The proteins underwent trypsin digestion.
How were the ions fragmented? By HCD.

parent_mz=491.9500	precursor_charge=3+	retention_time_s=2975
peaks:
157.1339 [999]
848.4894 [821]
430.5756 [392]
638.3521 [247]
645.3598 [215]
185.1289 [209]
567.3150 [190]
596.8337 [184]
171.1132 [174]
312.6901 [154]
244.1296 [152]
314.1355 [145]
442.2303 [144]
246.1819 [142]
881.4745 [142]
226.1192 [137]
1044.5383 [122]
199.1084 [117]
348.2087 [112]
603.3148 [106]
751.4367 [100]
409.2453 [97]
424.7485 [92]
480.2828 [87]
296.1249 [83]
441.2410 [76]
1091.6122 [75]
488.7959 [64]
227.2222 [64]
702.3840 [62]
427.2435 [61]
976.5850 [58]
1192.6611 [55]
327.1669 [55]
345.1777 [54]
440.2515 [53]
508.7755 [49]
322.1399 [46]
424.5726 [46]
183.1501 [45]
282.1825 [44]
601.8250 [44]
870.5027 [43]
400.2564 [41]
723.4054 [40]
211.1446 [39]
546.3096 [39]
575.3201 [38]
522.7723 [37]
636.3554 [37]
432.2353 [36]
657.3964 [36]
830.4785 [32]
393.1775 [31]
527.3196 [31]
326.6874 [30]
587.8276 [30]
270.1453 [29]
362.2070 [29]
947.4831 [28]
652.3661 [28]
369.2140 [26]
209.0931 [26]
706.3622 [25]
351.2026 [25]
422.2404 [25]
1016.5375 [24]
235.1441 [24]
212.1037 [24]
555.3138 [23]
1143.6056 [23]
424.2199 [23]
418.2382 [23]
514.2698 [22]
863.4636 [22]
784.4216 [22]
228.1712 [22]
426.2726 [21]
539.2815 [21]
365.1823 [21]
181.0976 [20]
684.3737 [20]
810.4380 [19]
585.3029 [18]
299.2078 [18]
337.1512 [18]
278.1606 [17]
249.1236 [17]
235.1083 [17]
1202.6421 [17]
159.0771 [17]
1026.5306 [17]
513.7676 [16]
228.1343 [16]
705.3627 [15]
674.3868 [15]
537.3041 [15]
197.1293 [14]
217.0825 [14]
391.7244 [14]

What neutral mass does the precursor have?
In daltons, 1472.828, from (m/z − 1.00728) × 3.

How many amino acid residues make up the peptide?
The peptide is 14 residues long.

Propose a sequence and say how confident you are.
ALPTDKPLASAYVK
Chance of being right: 99%

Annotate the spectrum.
157.1339 [a2] | 159.0771 [internal AS] | 171.1132 [internal PT-28] | 181.0976 [internal PT-18] | 183.1501 [internal LP-28] | 185.1289 [b2] | 199.1084 [internal PT] | 211.1446 [internal LP] | 217.0825 [internal TD] | 228.1712 [y2-18] | 235.1083 [internal AY] | 244.1296 [internal DK] | 246.1819 [y2] | 282.1825 [b3] | 296.1249 [internal PTD-18] | 314.1355 [internal PTD] | 322.1399 [internal SAY] | 327.1669 [internal TDK-18] | 345.1777 [internal TDK] | 362.2070 [b7^2] | 369.2140 [internal PLAS] | 393.1775 [internal ASAY] | 409.2453 [y3] | 424.7485 [y8^2] | 430.5756 [y12^3] | 440.2515 [internal PLASA] | 442.2303 [internal PTDK] | 480.2828 [y4] | 488.7959 [y9^2] | 537.3041 [y10-18^2] | 539.2815 [internal PTDKP] | 546.3096 [y10^2] | 567.3150 [y5] | 587.8276 [y11-18^2] | 596.8337 [y11^2] | 603.3148 [internal PLASAY] | 636.3554 [y12-18^2] | 638.3521 [y6] | 645.3598 [y12^2] | 652.3661 [internal PTDKPL] | 723.4054 [b7] | 751.4367 [y7] | 830.4785 [y8-18] | 848.4894 [y8] | 976.5850 [y9] | 1091.6122 [y10] | 1192.6611 [y11]